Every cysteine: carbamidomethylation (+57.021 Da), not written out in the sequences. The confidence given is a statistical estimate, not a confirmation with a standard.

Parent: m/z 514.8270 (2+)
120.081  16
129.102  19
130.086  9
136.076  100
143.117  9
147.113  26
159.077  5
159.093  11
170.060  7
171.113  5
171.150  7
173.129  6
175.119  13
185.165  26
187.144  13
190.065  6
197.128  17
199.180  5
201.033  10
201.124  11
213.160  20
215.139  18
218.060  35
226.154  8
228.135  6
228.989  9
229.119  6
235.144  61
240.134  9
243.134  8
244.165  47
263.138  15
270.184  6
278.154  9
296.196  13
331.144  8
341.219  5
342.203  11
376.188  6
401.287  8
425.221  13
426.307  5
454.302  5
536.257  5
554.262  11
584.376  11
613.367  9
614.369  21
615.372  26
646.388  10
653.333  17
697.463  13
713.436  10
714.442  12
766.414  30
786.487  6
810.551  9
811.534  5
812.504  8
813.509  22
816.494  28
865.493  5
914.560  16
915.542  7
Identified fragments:
mz,ion
175.119,y1 +R
401.287,y3 +LI
646.388,y6 +SAS
816.494,y8 +GL
213.160,b2 +VL
270.184,b3 +G
185.165,a2
Putative peptide: VLGLSASLIR (weak, 60%)
Measured neutral mass: 1027.639 Da

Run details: Proteins were cut into peptides with trypsin. Instrument: Orbitrap Exploris 480 (fragmentation by HCD).